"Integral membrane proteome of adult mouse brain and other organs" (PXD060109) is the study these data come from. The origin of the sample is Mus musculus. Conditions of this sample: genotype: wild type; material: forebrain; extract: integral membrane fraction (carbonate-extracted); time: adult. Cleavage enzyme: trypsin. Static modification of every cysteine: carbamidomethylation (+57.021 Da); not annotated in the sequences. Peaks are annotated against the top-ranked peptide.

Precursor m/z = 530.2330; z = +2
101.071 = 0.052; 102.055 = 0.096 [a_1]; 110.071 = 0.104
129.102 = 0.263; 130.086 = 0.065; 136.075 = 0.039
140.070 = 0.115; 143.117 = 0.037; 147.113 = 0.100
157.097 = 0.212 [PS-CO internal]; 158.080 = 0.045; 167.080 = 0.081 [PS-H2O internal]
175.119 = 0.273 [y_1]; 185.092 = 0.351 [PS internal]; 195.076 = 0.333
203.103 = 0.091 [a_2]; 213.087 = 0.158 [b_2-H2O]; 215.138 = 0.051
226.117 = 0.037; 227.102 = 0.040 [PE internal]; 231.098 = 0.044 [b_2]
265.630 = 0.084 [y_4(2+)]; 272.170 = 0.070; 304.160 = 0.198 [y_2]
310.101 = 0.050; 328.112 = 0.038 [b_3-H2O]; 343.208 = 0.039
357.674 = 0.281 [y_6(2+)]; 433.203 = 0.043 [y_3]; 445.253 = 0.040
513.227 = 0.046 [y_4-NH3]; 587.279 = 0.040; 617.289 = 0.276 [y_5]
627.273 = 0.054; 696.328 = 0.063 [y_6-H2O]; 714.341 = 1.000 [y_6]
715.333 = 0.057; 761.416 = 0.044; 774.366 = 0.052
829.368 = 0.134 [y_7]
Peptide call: ETDPSPEER 99%
Modified residues: none | Calculated monoisotopic mass: 1058.4516 Da | Precursor error: -0.2 ppm | Share of listed intensity explained: 68% | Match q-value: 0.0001 | Source protein: Band 4.1-like protein 1 (Epb41l1, Q9Z2H5) | Protein positions: 864-872 | Protein's organism: Mus musculus | Neutral mass: 1058.451 Da